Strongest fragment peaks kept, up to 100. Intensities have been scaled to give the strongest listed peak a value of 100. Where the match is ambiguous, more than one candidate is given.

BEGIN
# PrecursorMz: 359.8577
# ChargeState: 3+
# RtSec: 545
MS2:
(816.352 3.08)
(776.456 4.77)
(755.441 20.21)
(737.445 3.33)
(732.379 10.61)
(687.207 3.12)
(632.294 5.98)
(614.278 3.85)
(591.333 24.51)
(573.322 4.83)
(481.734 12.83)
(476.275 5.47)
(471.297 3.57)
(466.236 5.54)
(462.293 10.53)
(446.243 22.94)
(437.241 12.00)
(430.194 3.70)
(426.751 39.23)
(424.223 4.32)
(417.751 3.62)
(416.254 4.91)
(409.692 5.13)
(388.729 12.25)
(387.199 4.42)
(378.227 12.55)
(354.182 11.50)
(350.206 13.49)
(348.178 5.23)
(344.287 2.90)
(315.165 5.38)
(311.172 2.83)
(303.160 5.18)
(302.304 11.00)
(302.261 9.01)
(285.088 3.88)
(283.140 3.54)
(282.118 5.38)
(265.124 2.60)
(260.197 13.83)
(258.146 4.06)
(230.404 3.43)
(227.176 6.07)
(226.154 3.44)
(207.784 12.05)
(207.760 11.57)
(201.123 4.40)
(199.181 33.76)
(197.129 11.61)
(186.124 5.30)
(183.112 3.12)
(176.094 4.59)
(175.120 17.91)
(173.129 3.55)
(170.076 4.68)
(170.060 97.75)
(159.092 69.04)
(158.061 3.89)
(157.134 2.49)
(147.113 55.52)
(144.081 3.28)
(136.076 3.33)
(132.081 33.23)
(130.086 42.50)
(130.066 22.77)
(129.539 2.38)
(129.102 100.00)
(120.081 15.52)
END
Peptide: WDGKETTIK, 0.99
Intensity explained: 43%; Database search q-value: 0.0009; Source protein: Myelin P2 protein (PMP2, P02689); Protein's organism: Homo sapiens; Observed mass: 1076.551 Da
Matched peaks: 147.11 is y1; 260.20 is y2; 462.29 is y4; 591.33 is y5; 776.46 is y7; 388.73 is y7++; 446.24 is y8++; 409.69 is b7++; 129.10 is y1-H2O; 130.09 is y1-NH3; 573.32 is y5-H2O; 437.24 is y8-H2O++; 354.18 is p-NH3+++; 315.17 is int. GKE; 430.19 is int. DGKE; 159.09 is imm(W)

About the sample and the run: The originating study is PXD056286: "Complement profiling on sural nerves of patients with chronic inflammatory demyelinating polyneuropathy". The biological source of the sample is Homo sapiens. The sample: material: sural nerve. Protease for the digest: trypsin. The measurements used Q Exactive HF as the mass spectrometer and HCD for fragmentation.